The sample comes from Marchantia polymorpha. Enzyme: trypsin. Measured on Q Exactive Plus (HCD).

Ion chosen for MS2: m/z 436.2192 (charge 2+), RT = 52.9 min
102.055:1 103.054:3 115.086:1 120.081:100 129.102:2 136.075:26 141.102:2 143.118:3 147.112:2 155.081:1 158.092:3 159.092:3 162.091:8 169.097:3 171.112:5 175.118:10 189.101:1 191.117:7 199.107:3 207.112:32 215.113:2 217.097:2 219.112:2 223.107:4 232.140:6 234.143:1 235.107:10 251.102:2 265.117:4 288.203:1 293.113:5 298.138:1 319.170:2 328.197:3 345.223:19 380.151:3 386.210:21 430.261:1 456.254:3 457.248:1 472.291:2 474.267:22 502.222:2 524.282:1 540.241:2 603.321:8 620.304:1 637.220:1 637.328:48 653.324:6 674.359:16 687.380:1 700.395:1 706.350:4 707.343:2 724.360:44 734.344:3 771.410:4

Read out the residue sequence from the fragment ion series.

Given a precursor m/z of 436.2192 and a charge of 2+, the neutral mass equals 870.424 Da.

y series from the C-terminal end, starting value H2O + H+ (19.018):
y1 175.118: +156.100 = R
y2 232.140: +57.022 = G
y3 345.223: +113.083 = L/I
y4 474.267: +129.044 = E
y5 637.328: +163.061 = Y
y6 724.360: +87.032 = S
Taking the last y ion from MH+ leaves 147.07 = F

The matching sequence is FSYELGR, which has a calculated mass of 870.424 Da. These steps cannot tell L from I.

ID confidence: confident
What each peak is: 102.055 imm(E), 120.081 imm(F), 136.075 imm(Y), 143.118 int LG-CO, 158.092 y1-NH3, 171.112 int LG, 175.118 y1, 207.112 a2, 215.113 y2-NH3, 217.097 b2-H2O, 223.107 int SY-CO, 232.140 y2, 235.107 b2, 251.102 int SY, 265.117 int YE-CO, 293.113 int YE, 319.170 y5++, 328.197 y3-NH3, 345.223 y3, 456.254 y4-H2O, 474.267 y4, 620.304 y5-NH3, 637.328 y5, 706.350 y6-H2O, 724.360 y6